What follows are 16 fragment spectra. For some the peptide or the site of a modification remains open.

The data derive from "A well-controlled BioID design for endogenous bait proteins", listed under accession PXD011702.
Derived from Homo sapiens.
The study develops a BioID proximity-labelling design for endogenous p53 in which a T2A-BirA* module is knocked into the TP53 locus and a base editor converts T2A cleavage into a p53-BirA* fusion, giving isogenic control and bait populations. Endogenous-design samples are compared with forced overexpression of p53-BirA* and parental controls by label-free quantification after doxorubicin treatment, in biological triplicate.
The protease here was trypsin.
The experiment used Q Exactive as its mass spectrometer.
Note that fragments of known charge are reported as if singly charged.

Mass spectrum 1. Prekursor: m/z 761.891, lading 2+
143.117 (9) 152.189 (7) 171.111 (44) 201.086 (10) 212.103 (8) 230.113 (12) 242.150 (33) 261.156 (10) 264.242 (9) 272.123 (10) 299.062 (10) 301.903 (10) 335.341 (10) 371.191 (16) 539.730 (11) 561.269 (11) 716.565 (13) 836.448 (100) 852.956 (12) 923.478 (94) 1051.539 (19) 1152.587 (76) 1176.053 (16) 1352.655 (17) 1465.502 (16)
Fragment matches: y8 = 836.448, y9 +S = 923.478, y10 +Q = 1051.539, y11 +T = 1152.587, y13 +AE = 1352.655, b2 +VA = 171.111, b3 +A = 242.150, b4 +E = 371.191, a2 = 143.117, internal-AE = 201.086, internal-TQ-H2O = 212.103, internal-TQ = 230.113, internal-LF = 261.156, internal-AAE = 272.123
Match: VAAETQSPSLFGSTK (highly likely)
Monoisotopic mass: 1521.7675 Da; Observed mass: 1521.767 Da; Order taken from the database: V1-A2, P8-K15

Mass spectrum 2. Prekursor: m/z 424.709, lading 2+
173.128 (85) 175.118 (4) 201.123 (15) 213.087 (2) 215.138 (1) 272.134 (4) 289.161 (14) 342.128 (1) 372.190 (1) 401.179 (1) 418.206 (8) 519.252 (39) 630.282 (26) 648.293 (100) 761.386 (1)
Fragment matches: y1 +R = 175.118, y2 +N = 289.161, y3 +E = 418.206, y4 +T = 519.252, y5 +E = 648.293, b2 +SL = 201.123, y2-NH3 = 272.134, y3-NH3 = 401.179, y5-H2O = 630.282, y6-H2O 2+ = 372.190, a2 = 173.128
Match: SLETENR (almost certain)
Monoisotopic mass: 847.4036 Da; Observed mass: 847.403 Da; Order taken from the database: S1-L2

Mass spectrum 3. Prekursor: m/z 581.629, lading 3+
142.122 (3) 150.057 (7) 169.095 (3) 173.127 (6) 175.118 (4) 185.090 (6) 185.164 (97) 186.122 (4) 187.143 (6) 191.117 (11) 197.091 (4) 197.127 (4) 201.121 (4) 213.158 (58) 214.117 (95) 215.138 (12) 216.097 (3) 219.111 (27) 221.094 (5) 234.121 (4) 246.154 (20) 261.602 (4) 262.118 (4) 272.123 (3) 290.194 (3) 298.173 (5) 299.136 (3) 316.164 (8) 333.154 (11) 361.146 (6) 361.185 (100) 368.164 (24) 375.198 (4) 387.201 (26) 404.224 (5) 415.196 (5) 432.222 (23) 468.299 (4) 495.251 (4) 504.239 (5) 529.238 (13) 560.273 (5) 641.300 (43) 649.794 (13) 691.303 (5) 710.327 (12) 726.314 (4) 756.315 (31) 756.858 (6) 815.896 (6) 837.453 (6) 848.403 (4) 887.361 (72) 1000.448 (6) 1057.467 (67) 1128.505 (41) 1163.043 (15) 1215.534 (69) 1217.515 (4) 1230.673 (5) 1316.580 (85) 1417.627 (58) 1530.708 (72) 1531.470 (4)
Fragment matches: y1 +R = 175.118, y12 = 1417.627, y13 +L = 1530.708, b2 +LV = 213.158, b9 2+ = 495.251, b11 2+ +EY = 641.300, y13-H2O 2+ = 756.858, a2 = 185.164
Match: LVLRCETSSEYSSLR (highly likely)
Monoisotopic mass: 1741.8669 Da; Observed mass: 1741.865 Da; Order taken from the database: L1-V2, R4-S9, E10-Y11, S12-L14

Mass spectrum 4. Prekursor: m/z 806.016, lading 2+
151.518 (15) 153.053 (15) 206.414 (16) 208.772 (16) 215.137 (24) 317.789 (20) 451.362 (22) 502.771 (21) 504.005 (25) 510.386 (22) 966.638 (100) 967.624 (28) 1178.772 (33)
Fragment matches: y8 = 966.638, y10 +VI = 1178.772, b2 +TL = 215.137
Match: TLAFVIPILEILLR (about even)
Observed mass: 1610.017 Da

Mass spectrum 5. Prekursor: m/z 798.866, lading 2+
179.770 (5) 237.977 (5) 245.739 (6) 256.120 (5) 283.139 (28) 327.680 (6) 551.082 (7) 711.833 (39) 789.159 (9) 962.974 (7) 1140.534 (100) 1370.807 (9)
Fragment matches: y9 = 1140.534
Match: MHTSQDFRQTMSK (about even)
Observed mass: 1595.717 Da

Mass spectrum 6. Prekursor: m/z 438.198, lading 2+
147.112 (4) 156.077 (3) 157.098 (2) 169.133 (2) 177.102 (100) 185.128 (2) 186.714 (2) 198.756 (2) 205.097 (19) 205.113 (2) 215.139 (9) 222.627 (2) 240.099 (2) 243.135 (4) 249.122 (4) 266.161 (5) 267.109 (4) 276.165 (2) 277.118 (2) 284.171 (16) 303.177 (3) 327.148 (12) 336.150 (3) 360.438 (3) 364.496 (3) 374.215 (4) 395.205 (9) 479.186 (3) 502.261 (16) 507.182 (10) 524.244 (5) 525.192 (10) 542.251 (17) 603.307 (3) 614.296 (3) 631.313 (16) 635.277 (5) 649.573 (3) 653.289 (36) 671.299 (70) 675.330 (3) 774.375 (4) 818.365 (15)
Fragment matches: y1 +K = 147.112, y2 +H = 284.171, y4 +EE = 542.251, y5 +E = 671.299, y5 2+ = 336.150, y6 +F = 818.365, b2 +GF = 205.097, y2-H2O = 266.161, y3-H2O = 395.205, y4-H2O = 524.244, y5-H2O = 653.289, y5-H2O 2+ = 327.148, a2 = 177.102, internal-FE-CO = 249.122, internal-EH = 267.109, internal-FE = 277.118, internal-EEEH = 525.192
Match: GFEEEHK (almost certain)
Monoisotopic mass: 874.3821 Da; Observed mass: 874.381 Da; Order taken from the database: none

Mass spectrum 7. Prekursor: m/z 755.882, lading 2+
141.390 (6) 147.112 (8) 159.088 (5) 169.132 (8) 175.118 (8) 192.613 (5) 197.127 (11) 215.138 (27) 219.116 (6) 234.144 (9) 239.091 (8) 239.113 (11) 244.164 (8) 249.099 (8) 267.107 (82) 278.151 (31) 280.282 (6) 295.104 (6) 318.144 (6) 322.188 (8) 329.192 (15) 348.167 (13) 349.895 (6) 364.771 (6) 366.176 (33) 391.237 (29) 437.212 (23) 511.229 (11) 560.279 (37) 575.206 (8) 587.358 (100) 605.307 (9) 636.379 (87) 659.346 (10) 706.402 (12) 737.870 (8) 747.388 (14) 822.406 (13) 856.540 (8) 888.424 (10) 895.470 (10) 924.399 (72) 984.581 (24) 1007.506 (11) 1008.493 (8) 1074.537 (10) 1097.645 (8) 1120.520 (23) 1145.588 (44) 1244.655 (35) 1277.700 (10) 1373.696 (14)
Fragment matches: y1 +K = 147.112, y2 +M = 278.151, y3 +I = 391.237, y5 +PV = 587.358, y10 = 1074.537, y11 +A = 1145.588, y12 +V = 1244.655, y13 +E = 1373.696, b2 +HE = 267.107, b3 +V = 366.176, b4 +A = 437.212, b9 = 924.399, b10 2+ +P = 511.229, b11 +V = 1120.520, b2-H2O = 249.099, b3-H2O = 348.167, b6-H2O = 605.307, a2 = 239.113, internal-PV-CO = 169.132, internal-PV = 197.127
Match: HEVASVEGDPVIMK (almost certain)
Monoisotopic mass: 1509.7497 Da; Observed mass: 1509.749 Da; Order taken from the database: S5-D9

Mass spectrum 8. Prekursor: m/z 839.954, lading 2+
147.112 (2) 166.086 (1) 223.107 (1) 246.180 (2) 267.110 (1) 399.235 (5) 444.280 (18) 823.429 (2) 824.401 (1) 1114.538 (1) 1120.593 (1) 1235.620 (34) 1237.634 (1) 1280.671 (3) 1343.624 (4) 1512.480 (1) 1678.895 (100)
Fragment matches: y1 +K = 147.112, y2 +V = 246.180, y4 +PT = 444.280, y12 = 1280.671, b3 +LER = 399.235, b7 = 823.429, b10 +PTV = 1120.593, b11 +D = 1235.620, parent = 1678.895
Match: LERPPETPTVDPTVK (highly likely)
Monoisotopic mass: 1677.8938 Da; Observed mass: 1677.893 Da; Order taken from the database: L1-R3, P4-T7, P8-V10, P12-T13

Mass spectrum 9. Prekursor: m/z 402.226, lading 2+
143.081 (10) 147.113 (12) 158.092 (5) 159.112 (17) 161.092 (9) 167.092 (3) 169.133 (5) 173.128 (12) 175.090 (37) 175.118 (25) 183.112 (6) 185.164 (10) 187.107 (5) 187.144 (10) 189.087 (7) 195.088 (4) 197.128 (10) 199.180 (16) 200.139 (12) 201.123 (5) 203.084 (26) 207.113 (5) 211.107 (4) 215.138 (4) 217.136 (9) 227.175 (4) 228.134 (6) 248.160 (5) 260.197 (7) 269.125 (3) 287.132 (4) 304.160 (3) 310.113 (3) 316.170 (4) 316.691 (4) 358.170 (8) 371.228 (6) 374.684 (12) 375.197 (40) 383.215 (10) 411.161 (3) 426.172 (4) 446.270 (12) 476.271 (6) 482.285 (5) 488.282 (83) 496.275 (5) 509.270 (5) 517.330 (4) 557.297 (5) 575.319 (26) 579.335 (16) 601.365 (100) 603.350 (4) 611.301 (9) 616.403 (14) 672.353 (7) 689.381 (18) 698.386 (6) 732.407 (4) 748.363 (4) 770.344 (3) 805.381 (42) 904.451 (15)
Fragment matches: y1 +R = 175.118, y2 +E = 304.160, y3 +A = 375.197, y4 +I = 488.282, y5 +I = 601.365, y6 +M = 732.407, b2 +AM = 203.084, b3 +I = 316.170, y1-NH3 = 158.092, y2-NH3 = 287.132, y3-NH3 = 358.170, a2 = 175.090, internal-II-CO = 199.180, internal-II = 227.175
Match: AMIIAER (almost certain)
Monoisotopic mass: 802.4371 Da; Observed mass: 802.437 Da; Order taken from the database: none

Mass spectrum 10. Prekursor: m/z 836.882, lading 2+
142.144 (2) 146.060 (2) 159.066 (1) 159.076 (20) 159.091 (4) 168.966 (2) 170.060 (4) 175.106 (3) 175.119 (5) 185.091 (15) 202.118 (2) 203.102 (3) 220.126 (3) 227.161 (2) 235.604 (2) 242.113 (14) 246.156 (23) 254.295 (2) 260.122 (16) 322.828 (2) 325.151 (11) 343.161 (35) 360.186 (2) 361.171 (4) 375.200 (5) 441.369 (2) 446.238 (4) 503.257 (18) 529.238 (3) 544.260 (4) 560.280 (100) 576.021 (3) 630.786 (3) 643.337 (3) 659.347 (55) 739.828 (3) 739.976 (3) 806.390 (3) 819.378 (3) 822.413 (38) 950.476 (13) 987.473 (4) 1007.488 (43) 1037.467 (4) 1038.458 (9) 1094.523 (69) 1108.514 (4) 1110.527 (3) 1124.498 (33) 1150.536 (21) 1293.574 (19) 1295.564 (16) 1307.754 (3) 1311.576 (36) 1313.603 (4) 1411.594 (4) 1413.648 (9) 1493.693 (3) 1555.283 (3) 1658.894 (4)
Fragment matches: y1 +R = 175.119, y4 +SPS = 446.238, y10 = 1094.523, b7 = 806.390, b10 +GNF = 1124.498, b13 +CSP = 1411.594
Match: MFNSVNLGNFCSPSR (about even); WREM[+15.9949]EEHRQAER (less likely)
Observed mass: 1671.749 Da

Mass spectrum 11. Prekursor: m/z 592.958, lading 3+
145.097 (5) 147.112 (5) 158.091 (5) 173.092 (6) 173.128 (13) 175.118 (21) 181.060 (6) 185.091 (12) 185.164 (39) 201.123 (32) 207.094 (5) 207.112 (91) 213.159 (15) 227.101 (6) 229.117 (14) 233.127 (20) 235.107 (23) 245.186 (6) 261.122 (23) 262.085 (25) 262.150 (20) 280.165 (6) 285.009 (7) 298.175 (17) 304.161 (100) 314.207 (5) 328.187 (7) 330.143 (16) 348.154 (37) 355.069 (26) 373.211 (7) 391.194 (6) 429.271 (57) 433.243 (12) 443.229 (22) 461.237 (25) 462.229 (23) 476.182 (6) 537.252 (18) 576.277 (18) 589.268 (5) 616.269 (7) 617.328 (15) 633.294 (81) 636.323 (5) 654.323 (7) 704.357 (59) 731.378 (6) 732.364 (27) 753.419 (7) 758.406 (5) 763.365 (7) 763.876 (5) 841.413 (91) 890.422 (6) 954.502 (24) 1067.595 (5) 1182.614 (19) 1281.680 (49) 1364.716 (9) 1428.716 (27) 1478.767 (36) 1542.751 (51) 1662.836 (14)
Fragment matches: y1 +R = 175.118, y2 +E = 304.161, y5 +VVD = 617.328, y6 +S = 704.357, y7 +H = 841.413, y8 +I = 954.502, y9 +I = 1067.595, y10 +D = 1182.614, y11 +V = 1281.680, y12 +M[+15.9949] = 1428.716, y13 +N = 1542.751, b2 +AY = 235.107, b9 2+ = 537.252, y1-NH3 = 158.091, y12-CH4SO = 1364.716, y13-CH4SO = 1478.767, y13-NH3 2+ = 763.365, a2 = 207.112, internal-DI-CO = 201.123, internal-DI = 229.117, internal-NM[+15.9949] = 262.085, internal-VDI = 328.187, internal-NM[+15.9949]VD = 476.182
Match: AYNM[+15.9949]VDIIHSVVDER (almost certain)
Monoisotopic mass: 1775.8512 Da; Observed mass: 1775.852 Da; Order taken from the database: A1-Y2, V11-D13

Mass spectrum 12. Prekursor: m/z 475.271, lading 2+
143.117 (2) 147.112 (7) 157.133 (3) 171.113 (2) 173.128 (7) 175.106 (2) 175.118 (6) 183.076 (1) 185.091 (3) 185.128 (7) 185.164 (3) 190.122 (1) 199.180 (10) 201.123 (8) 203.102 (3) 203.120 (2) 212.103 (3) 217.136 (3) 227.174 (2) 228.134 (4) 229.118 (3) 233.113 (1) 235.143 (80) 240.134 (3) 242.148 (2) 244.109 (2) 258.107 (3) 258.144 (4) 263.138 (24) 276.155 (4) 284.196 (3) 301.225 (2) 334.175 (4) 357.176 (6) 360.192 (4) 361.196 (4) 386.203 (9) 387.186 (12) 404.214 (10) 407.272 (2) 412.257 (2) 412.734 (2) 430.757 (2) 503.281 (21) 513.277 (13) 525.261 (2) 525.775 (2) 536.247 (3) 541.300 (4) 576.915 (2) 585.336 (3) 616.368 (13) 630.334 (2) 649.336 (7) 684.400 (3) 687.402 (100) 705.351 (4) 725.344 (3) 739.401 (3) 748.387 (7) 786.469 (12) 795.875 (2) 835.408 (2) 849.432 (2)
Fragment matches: y1 +K = 147.112, y2 +E = 276.155, y3 +Q = 404.214, y4 +V = 503.281, y5 +L = 616.368, y6 +A = 687.402, y7 +V = 786.469, b2 +YV = 263.138, b3 +A = 334.175, y2-H2O = 258.144, y3-H2O = 386.203, y3-NH3 = 387.186, a2 = 235.143, internal-VA-CO = 143.117, internal-AL-CO = 157.133, internal-VA = 171.113, internal-AL = 185.128, internal-VQ = 228.134, internal-QE = 258.107, internal-VAL = 284.196, internal-VQE = 357.176, internal-ALVQ = 412.257
Match: YVALVQEK (highly likely)
Monoisotopic mass: 948.5280 Da; Observed mass: 948.527 Da; Order taken from the database: none

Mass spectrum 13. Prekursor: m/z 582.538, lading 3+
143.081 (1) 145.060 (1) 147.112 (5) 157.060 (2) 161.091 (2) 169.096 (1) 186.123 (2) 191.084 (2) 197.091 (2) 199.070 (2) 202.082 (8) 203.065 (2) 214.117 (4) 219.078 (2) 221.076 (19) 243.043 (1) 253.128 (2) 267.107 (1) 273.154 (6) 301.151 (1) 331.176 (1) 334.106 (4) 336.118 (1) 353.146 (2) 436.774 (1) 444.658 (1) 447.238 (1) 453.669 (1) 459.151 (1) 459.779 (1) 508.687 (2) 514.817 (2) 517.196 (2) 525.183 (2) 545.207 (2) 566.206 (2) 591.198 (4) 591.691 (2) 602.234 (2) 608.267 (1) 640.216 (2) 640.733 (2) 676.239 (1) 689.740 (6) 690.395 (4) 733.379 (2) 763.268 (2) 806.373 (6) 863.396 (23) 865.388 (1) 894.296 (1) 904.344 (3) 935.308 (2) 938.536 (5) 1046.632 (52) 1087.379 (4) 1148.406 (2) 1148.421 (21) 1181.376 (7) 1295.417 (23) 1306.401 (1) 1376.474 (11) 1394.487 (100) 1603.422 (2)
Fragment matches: y2 +SD = 221.076, b2 +VN = 214.117, b8 = 904.344, b9 2+ +E = 517.196, b10 +D = 1148.421, b12 +MD = 1394.487, b13 2+ +M = 763.268, y2-H2O = 203.065, y3-H2O = 334.106, b2-NH3 = 197.091, b3-H2O = 253.128, b9-NH3 2+ = 508.687, b10-NH3 2+ = 566.206, b12-H2O = 1376.474, a2 = 186.123, internal-MS-CO = 191.084, internal-MS = 219.078, internal-HE = 267.107
Match: VNGDDHHEEDMDMSD (highly likely)
Monoisotopic mass: 1744.5941 Da; Observed mass: 1744.592 Da; Order taken from the database: V1-N2, G3-E8, M11-D12, S14-D15

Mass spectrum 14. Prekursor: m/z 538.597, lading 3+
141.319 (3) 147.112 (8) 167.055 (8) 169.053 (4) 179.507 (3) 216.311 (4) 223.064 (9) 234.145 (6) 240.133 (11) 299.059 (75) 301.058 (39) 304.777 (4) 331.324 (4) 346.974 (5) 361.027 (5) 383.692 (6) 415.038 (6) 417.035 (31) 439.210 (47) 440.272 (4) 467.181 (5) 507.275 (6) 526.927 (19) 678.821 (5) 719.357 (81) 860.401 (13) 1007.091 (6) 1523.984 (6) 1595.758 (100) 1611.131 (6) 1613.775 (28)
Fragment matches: y1 +K = 147.112, y2 +S = 234.145, y5 +SSV = 507.275, y7 +PD = 719.357, y12 2+ = 678.821, b6 2+ = 383.692, b2-H2O = 240.133, b7-H2O 2+ = 439.210, parent = 1613.775
Match: EKEHNKEPDSSVSK (highly likely)
Monoisotopic mass: 1612.7693 Da; Observed mass: 1612.769 Da; Order taken from the database: E1-K2, E3-K6, P8-D9, S10-V12

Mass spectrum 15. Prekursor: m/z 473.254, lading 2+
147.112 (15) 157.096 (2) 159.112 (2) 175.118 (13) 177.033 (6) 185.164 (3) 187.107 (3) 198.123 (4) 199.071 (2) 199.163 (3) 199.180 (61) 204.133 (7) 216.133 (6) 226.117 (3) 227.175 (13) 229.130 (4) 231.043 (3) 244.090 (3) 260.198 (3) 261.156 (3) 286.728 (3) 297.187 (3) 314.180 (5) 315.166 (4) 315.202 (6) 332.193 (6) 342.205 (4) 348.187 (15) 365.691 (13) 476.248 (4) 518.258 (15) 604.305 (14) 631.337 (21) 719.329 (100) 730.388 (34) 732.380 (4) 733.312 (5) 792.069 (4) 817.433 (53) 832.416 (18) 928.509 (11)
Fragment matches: y1 +K = 147.112, y2 +N = 261.156, y3 +S = 348.187, y4 +Q = 476.248, y5 +Q = 604.305, y6 +D = 719.329, y7 +I = 832.416, b2 +LI = 227.175, b3 +D = 342.205, a2 = 199.180, internal-DQ = 244.090
Match: LIDQQSNK (almost certain)
Monoisotopic mass: 944.4927 Da; Observed mass: 944.493 Da; Order taken from the database: none

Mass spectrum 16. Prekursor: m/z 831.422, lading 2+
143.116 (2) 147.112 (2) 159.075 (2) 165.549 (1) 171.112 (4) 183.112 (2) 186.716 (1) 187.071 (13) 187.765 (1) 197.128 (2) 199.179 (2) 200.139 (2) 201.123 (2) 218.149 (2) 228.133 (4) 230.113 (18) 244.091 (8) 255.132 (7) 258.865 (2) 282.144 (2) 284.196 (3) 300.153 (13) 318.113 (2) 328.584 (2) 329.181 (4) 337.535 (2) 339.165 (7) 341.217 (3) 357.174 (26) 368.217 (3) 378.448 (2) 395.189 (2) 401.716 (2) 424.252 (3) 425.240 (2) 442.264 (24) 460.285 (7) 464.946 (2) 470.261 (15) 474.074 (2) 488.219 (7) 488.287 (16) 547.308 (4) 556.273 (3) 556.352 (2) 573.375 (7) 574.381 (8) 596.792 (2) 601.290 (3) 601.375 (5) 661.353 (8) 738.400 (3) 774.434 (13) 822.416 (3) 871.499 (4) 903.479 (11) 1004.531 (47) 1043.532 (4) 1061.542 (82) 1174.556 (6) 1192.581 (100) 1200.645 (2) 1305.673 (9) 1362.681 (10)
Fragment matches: y1 +K = 147.112, y11 = 1192.581, y11 2+ = 596.792, y12 +L = 1305.673, b3 +ELN = 357.174, b4 +L = 470.261, y11-H2O = 1174.556, b3-H2O = 339.165, a3 = 329.181, a4 = 442.264, parent-H2O 2+ = 822.416, internal-LNL = 341.217
Match: ELNLSKIQSEGNDSK (about even)
Observed mass: 1660.829 Da